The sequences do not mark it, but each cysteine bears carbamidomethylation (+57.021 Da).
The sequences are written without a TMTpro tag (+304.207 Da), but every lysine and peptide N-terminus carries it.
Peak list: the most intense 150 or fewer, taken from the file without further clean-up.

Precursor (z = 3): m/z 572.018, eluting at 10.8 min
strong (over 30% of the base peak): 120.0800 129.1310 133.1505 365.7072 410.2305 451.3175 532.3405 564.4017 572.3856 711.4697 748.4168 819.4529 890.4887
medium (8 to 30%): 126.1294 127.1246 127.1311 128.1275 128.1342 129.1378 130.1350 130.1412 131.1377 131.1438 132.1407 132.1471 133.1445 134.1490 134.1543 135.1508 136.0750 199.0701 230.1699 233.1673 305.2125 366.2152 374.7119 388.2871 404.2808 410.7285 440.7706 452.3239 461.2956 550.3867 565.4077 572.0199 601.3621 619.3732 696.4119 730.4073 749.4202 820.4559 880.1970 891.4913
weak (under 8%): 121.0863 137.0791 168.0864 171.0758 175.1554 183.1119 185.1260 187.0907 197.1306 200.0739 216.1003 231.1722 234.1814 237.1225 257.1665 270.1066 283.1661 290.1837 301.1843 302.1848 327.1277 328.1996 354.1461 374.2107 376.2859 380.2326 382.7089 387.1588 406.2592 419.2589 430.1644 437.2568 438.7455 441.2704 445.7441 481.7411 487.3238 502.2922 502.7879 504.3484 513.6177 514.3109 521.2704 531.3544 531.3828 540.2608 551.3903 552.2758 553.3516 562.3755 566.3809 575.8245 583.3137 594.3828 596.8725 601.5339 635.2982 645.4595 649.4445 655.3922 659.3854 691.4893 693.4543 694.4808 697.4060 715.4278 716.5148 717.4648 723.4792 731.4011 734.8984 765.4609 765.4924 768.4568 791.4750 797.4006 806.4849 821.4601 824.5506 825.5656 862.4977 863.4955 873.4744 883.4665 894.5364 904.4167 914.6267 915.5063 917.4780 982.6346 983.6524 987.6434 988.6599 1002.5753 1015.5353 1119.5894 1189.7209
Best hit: VGASEAALFLK - confident, 99%
PTMs: only the fixed ones; Intensity explained: 62%; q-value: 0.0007; Protein match: Epidermal growth factor receptor substrate 15-like 1 (EPS15L1, Q9UBC2); Residues whose order the peaks leave open: none
Peak assignments: 120.0800 -> immonium F, 126.1294 -> tag reporter, 127.1246 -> tag reporter, 127.1311 -> tag reporter, 128.1275 -> tag reporter, 128.1342 -> tag reporter, 129.1310 -> tag reporter, 129.1378 -> tag reporter, 130.1350 -> tag reporter, 130.1412 -> tag reporter, 131.1377 -> tag reporter, 131.1438 -> tag reporter, 132.1407 -> tag reporter, 132.1471 -> tag reporter, 133.1445 -> tag reporter, 133.1505 -> tag reporter, 134.1490 -> tag reporter, 134.1543 -> tag reporter, 135.1508 -> tag reporter, 185.1260 -> internal-AL, 305.2125 -> intact tag, 376.2859 -> a1, 404.2808 -> b1, 451.3175 -> y1, 452.3239 -> y1 13C, 461.2956 -> b2, 504.3484 -> a3, 532.3405 -> b3, 564.4017 -> y2, 565.4077 -> y2 13C, 572.0199 -> precursor(3+), 601.3621 -> b4-18, 619.3732 -> b4, 693.4543 -> y3-18, 711.4697 -> y3, 730.4073 -> b5-18, 748.4168 -> b5, 749.4202 -> b5 13C, 819.4529 -> b6, 820.4559 -> b6 13C, 821.4601 -> b6 13C2, 824.5506 -> y4, 862.4977 -> a7, 863.4955 -> a7 13C, 890.4887 -> b7, 891.4913 -> b7 13C

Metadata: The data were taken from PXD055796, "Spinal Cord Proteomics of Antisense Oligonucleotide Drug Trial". Organism of origin: Homo sapiens. Digest: trypsin. Instrument used: Orbitrap Astral. Fragmentation used: HCD.